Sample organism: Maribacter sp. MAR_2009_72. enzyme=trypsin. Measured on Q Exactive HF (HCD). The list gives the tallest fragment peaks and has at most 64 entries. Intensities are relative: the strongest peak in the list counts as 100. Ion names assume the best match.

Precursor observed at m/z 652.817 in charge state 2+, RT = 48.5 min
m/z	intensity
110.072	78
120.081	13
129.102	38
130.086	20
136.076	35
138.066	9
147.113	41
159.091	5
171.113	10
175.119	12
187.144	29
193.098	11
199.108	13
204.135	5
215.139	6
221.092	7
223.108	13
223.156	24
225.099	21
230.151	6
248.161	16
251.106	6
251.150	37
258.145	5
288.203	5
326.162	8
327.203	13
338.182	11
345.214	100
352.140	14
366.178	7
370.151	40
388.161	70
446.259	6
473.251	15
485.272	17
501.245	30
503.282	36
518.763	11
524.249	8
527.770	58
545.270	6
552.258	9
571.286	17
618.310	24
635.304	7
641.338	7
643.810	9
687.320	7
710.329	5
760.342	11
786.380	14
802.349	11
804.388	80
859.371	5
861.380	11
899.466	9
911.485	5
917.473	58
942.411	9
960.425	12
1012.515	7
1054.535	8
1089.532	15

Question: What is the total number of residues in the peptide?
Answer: Number of residues: 11.

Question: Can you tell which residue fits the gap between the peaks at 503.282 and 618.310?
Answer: A gap of 115.028 fits aspartate (D), residue mass 115.027.

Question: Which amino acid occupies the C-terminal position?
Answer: K, that is, lysine.

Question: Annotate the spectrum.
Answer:
147.113 → y1
248.161 → y2
345.214 → y3
446.259 → y4
503.282 → y5
618.310 → y6
804.388 → y7
917.473 → y8
1054.535 → y9
527.770 → y9^2
571.286 → y10^2
388.161 → b3
501.245 → b4
687.320 → b5
802.349 → b6
859.371 → b7
960.425 → b8
129.102 → y1-H2O
130.086 → y1-NH3
230.151 → y2-H2O
327.203 → y3-H2O
485.272 → y5-H2O
786.380 → y7-H2O
899.466 → y8-H2O
518.763 → y9-H2O^2
370.151 → b3-H2O
942.411 → b8-H2O
223.108 → a2
473.251 → a4
643.810 → parent-H2O^2
171.113 → int(TP-CO)
199.108 → int(TP)
223.156 → int(HL-CO)
225.099 → int(SH)
251.150 → int(HL)
338.182 → int(SHL)
552.258 → int(HLWD)
110.072 → H immonium
136.076 → Y immonium
159.091 → W immonium

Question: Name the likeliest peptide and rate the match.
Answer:
  YSHLWDGTPTK, very strong

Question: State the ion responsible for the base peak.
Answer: m/z 345.214: y3, the last 3 residues (PTK), charge 1+.

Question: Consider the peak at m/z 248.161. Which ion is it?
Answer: m/z 248.161 represents y2, namely the last 2 residues (TK), charge 1+.

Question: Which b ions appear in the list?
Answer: b3, b4, b5, b6, b7 and b8.

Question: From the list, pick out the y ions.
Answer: y1, y2, y3, y4, y5, y6, y7, y8, y9 and y10.